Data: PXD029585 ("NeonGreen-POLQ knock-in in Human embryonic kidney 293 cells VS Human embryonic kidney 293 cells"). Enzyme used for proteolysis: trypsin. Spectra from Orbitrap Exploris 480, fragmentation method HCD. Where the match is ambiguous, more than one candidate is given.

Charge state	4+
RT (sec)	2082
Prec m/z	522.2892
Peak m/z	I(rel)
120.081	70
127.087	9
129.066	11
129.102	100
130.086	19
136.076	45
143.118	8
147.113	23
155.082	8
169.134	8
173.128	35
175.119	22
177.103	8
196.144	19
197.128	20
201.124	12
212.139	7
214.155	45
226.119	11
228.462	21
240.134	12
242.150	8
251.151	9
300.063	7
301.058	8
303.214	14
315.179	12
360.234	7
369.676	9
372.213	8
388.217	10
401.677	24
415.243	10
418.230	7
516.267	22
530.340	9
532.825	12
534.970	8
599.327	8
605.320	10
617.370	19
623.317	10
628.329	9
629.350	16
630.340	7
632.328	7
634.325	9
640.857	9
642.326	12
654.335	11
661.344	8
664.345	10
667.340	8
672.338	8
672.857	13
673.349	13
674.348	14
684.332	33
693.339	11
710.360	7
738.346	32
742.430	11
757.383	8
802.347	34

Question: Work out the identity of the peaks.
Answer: 147.113: y(1); 303.214: y(2); 360.234: y(3); 530.340: y(5); 617.370: y(6); 672.857: y(13)^2; 251.151: b(2); 516.267: b(4); 629.350: b(5); 315.179: b(5)^2; 742.430: b(6); 605.320: b(11)^2; 129.102: y(1)-18; 130.086: y(1)-17; 640.857: y(13)-64^2; 664.345: y(13)-17^2

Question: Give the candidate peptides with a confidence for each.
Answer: IHQHILPQGQGM[+15.9949]LSGIGRK (0.99)

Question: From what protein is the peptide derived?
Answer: Nuclear pore complex protein Nup133 (NUP133, Q8WUM0), residues 240 to 258.

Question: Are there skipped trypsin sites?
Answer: Cleavage was missed after R18, for a total of 1.

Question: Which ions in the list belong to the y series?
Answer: y1, y2, y3, y5, y6 and y13.